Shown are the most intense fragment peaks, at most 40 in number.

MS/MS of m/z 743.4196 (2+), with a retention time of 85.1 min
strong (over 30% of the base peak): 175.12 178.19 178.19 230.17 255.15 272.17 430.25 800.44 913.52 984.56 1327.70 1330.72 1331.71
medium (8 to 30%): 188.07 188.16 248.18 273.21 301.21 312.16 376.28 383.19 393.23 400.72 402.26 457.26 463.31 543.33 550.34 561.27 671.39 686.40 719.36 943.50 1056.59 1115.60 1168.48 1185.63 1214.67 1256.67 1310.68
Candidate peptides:
1. [TMT6plex]-AEIQELAMVPR | very strong
PTMs: a TMT 6/10/11-plex tag on the N-terminus | Elemental formula: C62[13C]4H113N16[15N]O19S | Share of listed intensity explained: 59% | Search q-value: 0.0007 | Taxon: Homo sapiens | Order not fixed by the main ion series: none
Explained peaks:
- 175.12: y1
- 272.17: y2
- 686.40: y6
- 943.50: y8
- 1056.59: y9
- 1185.63: y10
- 301.21: b1
- 430.25: b2
- 543.33: b3
- 671.39: b4
- 800.44: b5
- 913.52: b6
- 984.56: b7
- 1115.60: b8
- 1214.67: b9
- 255.15: y2-NH3
- 273.21: a1
- 402.26: a2
- 230.17: tag ion

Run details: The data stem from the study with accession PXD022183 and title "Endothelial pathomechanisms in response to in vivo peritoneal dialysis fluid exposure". The specimen is from Homo sapiens. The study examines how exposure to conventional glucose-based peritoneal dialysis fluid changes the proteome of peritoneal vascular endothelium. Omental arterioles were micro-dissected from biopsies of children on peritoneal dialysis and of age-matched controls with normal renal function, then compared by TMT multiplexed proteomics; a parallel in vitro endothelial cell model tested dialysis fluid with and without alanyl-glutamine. Digestion protease: trypsin. Precursors were fragmented using HCD; instrument: Q Exactive.